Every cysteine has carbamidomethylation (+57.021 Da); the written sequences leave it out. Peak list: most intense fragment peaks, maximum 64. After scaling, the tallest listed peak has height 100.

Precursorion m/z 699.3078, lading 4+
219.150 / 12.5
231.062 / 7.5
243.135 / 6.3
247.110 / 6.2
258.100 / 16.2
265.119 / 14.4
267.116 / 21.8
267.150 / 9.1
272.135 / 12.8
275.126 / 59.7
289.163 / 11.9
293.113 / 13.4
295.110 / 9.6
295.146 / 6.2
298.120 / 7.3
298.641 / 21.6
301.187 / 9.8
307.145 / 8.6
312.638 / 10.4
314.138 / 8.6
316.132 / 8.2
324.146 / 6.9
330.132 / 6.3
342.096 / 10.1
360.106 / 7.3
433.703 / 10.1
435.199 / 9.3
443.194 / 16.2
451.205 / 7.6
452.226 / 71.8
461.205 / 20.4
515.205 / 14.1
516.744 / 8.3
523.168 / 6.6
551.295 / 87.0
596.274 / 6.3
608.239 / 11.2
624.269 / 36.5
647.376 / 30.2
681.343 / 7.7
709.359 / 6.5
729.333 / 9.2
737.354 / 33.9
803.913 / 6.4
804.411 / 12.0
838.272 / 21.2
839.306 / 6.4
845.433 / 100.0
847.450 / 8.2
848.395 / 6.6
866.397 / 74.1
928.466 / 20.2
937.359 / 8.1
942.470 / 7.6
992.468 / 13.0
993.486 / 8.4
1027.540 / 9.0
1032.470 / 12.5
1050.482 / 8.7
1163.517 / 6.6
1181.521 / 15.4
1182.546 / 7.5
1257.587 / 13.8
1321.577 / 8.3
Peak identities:
289.163	y2
452.226	y3
551.295	y4
845.433	y6
992.468	y7
275.126	b2
461.205	b3
624.269	b4
312.638	b4^2
737.354	b5
866.397	b6
433.703	b6^2
1050.482	b8
1181.521	b9
272.135	y2-NH3
435.199	y3-NH3
681.343	y5-NH3
928.466	y7-CH4SO
1027.540	y8-CH4SO
1257.587	y10-CH4SO
443.194	b3-H2O
1032.470	b8-H2O
516.744	b8-H2O^2
1163.517	b9-H2O
596.274	a4
709.359	a5
231.062	internal S(fo)D
243.135	internal LE
247.110	internal VM(ox)
265.119	internal YE-CO
267.116	internal MY-CO
267.150	internal FF-CO
293.113	internal YE
295.110	internal MY
295.146	internal FF
298.120	internal PSM-H2O
314.138	internal EPS
316.132	internal PSM
324.146	internal HW
330.132	internal S(fo)DV
342.096	internal ES(fo)D-H2O
360.106	internal ES(fo)D
523.168	internal YES(fo)D
608.239	internal PSMYE
Possible peptides:
1) HHWYLEPSMYES(fo)DVM(ox)FFVYNR: good
Modifications: formylation on S12 and oxidation on M15
Molecular formula: C130H172N30O36S2
Mass error: +1.0 ppm

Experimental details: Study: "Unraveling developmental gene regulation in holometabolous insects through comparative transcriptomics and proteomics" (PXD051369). The origin of the sample is Bombyx mori. Experimental condition: material: whole animal; time: egg, freshly laid (white); stage: egg. The proteins had been digested by trypsin. Mass spectrometer Orbitrap Exploris 480, fragmentation HCD.